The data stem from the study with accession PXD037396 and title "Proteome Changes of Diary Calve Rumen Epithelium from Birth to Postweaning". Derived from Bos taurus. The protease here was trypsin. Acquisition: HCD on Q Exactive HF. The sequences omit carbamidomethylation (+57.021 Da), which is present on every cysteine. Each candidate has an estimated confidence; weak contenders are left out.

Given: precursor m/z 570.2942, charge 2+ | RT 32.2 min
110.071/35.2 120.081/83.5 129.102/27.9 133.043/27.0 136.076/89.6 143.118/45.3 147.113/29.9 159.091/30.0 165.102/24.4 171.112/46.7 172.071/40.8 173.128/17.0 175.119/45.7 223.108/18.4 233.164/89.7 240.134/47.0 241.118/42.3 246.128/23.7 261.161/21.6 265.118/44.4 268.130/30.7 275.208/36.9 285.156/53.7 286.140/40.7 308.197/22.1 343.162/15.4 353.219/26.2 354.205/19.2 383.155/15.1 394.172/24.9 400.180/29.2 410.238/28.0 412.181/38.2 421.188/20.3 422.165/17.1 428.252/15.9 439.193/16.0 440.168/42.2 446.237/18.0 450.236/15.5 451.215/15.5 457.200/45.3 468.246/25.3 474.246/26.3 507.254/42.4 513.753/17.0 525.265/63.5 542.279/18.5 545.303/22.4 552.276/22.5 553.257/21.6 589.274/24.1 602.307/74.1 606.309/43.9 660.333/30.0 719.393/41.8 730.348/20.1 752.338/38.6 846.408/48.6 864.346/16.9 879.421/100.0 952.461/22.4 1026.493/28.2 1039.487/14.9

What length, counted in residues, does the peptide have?
9 amino acid residues.

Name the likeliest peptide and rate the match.
LFCLSEDKK (confidence 99%)

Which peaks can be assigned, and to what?
* 120.081 = F immonium
* 129.102 = y1-H2O
* 133.043 = C(cam) immonium
* 147.113 = y1
* 233.164 = a2
* 261.161 = b2
* 275.208 = y2
* 421.188 = b3
* 513.753 = y8++
* 606.309 = y5
* 719.393 = y6
* 879.421 = y7
* 1026.493 = y8

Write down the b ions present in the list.
b2 and b3.

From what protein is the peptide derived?
Cofilin-1 (CFL1, Q5E9F7), residues 37 to 45.

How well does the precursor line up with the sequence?
The calculated m/z comes out at 570.2919, for an error of +4.0 ppm.